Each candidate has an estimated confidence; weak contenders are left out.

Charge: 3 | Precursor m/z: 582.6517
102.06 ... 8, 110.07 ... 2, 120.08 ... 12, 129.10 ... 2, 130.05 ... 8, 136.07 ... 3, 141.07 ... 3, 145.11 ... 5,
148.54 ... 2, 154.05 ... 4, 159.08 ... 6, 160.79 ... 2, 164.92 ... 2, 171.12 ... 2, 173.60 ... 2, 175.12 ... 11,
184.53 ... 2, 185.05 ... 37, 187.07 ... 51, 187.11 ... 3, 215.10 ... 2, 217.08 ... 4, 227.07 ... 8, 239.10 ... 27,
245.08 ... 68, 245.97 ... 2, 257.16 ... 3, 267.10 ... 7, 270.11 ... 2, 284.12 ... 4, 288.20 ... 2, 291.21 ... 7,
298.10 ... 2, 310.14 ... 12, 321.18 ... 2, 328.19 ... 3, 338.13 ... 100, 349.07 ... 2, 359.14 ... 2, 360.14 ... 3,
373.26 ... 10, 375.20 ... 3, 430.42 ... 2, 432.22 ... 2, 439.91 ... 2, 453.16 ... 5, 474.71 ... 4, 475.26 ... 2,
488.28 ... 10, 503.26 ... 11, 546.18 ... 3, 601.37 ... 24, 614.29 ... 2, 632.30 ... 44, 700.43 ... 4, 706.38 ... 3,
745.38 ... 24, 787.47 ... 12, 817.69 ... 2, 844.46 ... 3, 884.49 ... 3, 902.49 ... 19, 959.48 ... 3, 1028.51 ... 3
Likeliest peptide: [iTRAQ4plex]-TEGAELVDSVLDVVR
Probability correct: 99%
Modifications: an iTRAQ 4-plex tag on the N-terminus; Calculated mass: 1744.9329 Da; Matched intensity: 33%; Backbone bonds with an ion: 12 of 14; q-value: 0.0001; Termini: one end was not made by the enzyme; Stretches of unproven order: T1-E2
Peak annotations: 102.06 imm. E, 145.11 cleaved tag, 175.12 y1, 257.16 y2-NH3, 328.19 internal-LVD, 373.26 y3, 375.20 b2, 432.22 b3, 475.26 a4, 488.28 y4, 503.26 b4, 601.37 y5, 614.29 b5-H2O, 632.30 b5, 700.43 y6, 745.38 b6, 787.47 y7, 844.46 b7, 884.49 y8-H2O, 902.49 y8, 959.48 b8, 1028.51 b9-H2O

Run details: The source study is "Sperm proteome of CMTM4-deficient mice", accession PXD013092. The sample comes from Mus musculus. Experimental condition: material: sperm; itraq mix: Cmtm4 knockout and wild type. Digestion was done with trypsin. What were the spectra measured on? Q Exactive.